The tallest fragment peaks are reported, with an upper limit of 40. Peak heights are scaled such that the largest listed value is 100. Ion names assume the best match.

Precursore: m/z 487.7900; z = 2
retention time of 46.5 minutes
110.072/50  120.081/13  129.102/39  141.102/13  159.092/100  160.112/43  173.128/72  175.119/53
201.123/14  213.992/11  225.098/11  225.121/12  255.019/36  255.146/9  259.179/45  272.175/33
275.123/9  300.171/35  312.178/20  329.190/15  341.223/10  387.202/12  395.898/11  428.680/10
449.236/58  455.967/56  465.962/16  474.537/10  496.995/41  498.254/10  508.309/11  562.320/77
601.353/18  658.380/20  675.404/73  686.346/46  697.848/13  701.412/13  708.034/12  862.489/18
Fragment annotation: y1 175.119 | y2 312.178 | y3 449.236 | y4 562.320 | y5 675.404 | b2 300.171 | y5-NH3 658.380 | a2 272.175 | internal-HH 275.123 | immonium H 110.072 | immonium W 159.092
Best match: LWLIHHR (confidence 0.90)
Modified residues: none
Chemical formula: C47H71N15O8
Monoisotopic mass: 973.5610 Da
Precursor mass error: +4.6 ppm
Matched intensity: 45%
Observed mass: 973.565 Da
Order not fixed by the main ion series: L1-W2

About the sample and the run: In terms of species, the sample is from Homo sapiens. MS2 fragmentation method: HCD.